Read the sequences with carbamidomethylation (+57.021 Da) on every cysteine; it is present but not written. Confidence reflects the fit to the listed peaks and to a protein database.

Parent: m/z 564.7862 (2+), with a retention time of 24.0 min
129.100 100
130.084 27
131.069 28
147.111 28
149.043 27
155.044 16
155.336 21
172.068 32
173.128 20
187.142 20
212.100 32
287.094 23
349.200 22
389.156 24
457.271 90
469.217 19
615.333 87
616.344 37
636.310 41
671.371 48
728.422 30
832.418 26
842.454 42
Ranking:
#1 NGDNISAPNVK 0.99
Molecular formula: C46H77N15O18
Calculated monoisotopic mass: 1127.5571 Da
Share of listed intensity explained: 56%
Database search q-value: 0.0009
Neutral mass: 1127.558 Da
Marked peaks:
129.100 100 y1-H2O
130.084 27 y1-NH3
131.069 28 ?
147.111 28 y1
149.043 27 ?
155.044 16 b2-NH3
155.336 21 ?
172.068 32 b2
173.128 20 ?
187.142 20 ?
212.100 32 ?
287.094 23 b3
349.200 22 ?
389.156 24 ?
457.271 90 y4
469.217 19 ?
615.333 87 y6
616.344 37 ?
636.310 41 ?
671.371 48 ?
728.422 30 y7
832.418 26 ?
842.454 42 y8

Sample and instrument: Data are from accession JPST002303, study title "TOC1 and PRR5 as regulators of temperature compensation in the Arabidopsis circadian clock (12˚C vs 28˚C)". The specimen is from Arabidopsis thaliana. enzyme=trypsin. The spectra come from Orbitrap Exploris 480, and fragmentation was by HCD.